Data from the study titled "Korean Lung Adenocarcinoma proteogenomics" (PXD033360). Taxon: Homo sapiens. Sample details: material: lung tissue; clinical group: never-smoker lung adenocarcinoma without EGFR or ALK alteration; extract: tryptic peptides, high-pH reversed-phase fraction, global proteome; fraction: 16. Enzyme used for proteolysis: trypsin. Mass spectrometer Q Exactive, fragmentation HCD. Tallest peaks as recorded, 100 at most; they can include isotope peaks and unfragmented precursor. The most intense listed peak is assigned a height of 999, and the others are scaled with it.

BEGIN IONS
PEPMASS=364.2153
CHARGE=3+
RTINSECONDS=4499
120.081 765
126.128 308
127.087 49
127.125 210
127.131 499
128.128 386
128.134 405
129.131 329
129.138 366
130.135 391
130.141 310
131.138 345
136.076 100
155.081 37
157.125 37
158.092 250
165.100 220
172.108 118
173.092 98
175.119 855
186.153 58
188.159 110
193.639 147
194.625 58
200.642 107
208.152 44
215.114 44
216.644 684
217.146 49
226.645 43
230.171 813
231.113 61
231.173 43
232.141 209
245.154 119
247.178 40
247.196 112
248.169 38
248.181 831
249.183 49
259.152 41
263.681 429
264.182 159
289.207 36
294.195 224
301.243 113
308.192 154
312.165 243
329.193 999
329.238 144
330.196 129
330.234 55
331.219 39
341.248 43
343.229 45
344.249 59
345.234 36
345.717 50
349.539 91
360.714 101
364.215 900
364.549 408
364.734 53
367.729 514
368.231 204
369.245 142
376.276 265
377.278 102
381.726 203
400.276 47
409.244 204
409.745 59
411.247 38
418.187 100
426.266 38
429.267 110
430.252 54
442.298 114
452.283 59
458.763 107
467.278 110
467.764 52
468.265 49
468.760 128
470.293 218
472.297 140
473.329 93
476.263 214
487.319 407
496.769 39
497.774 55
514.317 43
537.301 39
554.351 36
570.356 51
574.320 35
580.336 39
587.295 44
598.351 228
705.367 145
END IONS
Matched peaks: 175.119 (y1), 232.141 (y2), 329.193 (y3), 165.100 (y3²⁺), 476.263 (y4), 705.367 (y6), 193.639 (b1²⁺), 487.319 (b2), 308.192 (b3²⁺), 381.726 (b4²⁺), 430.252 (b5²⁺), 458.763 (b6²⁺), 158.092 (y1-NH3), 215.114 (y2-NH3), 312.165 (y3-NH3), 587.295 (y5-NH3), 470.293 (b2-NH3), 598.351 (b3-NH3), 364.215 (prec³⁺), 127.087 (PG-CO internal), 155.081 (PG internal), 120.081 (imm(F)), 230.171 (whole tag), 126.128 (reporter ion), 127.125 (reporter ion), 127.131 (reporter ion), 128.128 (reporter ion), 128.134 (reporter ion), 129.131 (reporter ion), 129.138 (reporter ion), 130.135 (reporter ion), 130.141 (reporter ion), 131.138 (reporter ion), 231.173 (whole tag iso1), 330.196 (y3 iso1), 364.549 (prec³⁺ iso1)
First choice: (tmt)-RTQFPGR
Match confidence: near certain, 99%
PTMs: a TMT 6/10/11-plex tag on the N-terminus
Molecular formula: C45[13C]4H80N15[15N]O12
Precursor error: -0.5 ppm
Bonds covered: 6 of 6
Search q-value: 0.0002
Source protein: Transmembrane and ubiquitin-like domain-containing protein 1 (TMUB1, Q9BVT8)
Position in protein: 130-136
Protein's organism: Homo sapiens
Neutral mass: 1089.624 Da